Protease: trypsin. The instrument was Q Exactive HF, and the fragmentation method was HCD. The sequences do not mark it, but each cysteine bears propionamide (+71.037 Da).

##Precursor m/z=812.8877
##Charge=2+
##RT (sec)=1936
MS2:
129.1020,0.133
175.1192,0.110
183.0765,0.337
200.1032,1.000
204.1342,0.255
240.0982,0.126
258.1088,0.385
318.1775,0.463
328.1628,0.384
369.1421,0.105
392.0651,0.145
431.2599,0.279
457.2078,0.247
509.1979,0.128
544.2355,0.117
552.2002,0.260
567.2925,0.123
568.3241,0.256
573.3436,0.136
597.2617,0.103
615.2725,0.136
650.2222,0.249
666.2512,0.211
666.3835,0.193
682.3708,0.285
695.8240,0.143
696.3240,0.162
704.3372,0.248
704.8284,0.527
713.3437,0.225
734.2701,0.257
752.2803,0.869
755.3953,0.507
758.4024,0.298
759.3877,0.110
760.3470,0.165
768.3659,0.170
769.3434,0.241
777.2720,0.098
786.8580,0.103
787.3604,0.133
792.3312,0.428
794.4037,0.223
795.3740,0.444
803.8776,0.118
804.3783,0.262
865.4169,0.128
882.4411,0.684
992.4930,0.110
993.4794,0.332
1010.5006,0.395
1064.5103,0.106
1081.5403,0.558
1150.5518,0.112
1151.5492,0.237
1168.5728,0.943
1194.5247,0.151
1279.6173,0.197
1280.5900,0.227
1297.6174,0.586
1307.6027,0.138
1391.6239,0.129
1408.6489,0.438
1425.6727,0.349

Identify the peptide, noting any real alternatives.
AQQESAQAENHLNGK (99%)

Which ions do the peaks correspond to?
  129.1020 y1-18
  183.0765 b2-17
  200.1032 b2
  204.1342 y2
  240.0982 int QE-18
  258.1088 int QE
  318.1775 y3
  328.1628 b3
  431.2599 y4
  457.2078 b4
  544.2355 b5
  568.3241 y5
  597.2617 b6-18
  615.2725 b6
  682.3708 y6
  704.3372 y13-18^2+
  704.8284 y13-17^2+
  713.3437 y13^2+
  768.3659 y14-18^2+
  803.8776 prec-18^2+
  804.3783 prec-17^2+
  865.4169 y8-17
  882.4411 y8
  992.4930 y9-18
  993.4794 y9-17
  1010.5006 y9
  1064.5103 y10-17
  1081.5403 y10
  1150.5518 y11-18
  1151.5492 y11-17
  1168.5728 y11
  1194.5247 b11
  1279.6173 y12-18
  1280.5900 y12-17
  1297.6174 y12
  1307.6027 b12
  1408.6489 y13-17
  1425.6727 y13